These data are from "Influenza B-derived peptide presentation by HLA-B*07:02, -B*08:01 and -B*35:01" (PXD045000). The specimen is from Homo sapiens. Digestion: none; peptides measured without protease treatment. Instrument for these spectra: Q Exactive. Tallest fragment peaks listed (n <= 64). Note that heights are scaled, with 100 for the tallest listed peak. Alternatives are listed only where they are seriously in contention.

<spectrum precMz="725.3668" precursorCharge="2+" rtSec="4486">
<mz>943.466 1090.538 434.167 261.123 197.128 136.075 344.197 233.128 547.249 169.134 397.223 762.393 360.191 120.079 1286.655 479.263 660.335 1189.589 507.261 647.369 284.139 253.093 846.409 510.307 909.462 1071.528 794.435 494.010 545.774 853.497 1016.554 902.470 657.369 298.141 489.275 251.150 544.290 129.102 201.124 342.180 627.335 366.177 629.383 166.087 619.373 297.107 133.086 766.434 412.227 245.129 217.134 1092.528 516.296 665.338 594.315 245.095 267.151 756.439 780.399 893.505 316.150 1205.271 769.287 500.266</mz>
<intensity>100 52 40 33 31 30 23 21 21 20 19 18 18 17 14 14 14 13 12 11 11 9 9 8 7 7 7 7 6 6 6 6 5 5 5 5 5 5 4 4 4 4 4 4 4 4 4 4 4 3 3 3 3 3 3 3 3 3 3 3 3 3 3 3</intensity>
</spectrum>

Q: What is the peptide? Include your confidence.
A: YPVFPWIIHDY
Certainty: confident, 99%

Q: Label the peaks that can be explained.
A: 120.079 = immonium F, 136.075 = immonium Y, 169.134 = int. PV-CO, 197.128 = int. PV, 217.134 = int. FP-CO, 233.128 = a2+, 245.129 = int. FP, 251.150 = int. IH, 253.093 = int. HD, 261.123 = b2+, 284.139 = int. PW, 297.107 = y2+, 342.180 = b3-H2O+, 344.197 = int. PVF, 360.191 = b3+, 366.177 = int. IHD, 397.223 = int. PWI, 434.167 = y3+, 479.263 = a4+, 507.261 = b4+, 510.307 = int. PWII, 544.290 = int. FPWI, 545.774 = y8++, 547.249 = y4+, 647.369 = int. PWIIH, 660.335 = y5+, 762.393 = int. PWIIHD, 846.409 = y6+, 943.466 = y7+, 1016.554 = b8+, 1090.538 = y8+, 1189.589 = y9+, 1286.655 = y10+

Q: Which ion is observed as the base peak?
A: m/z 943.466 represents y7+, namely the last 7 residues (PWIIHDY), charge 1+.

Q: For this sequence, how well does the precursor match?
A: Error in ppm: +4.3 (calculated m/z 725.3637).

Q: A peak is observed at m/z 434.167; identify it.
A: m/z 434.167, ion y3+, the last 3 residues (HDY), charge 1+.

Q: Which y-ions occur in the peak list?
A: y2, y3, y4, y5, y6, y7, y8, y9 and y10.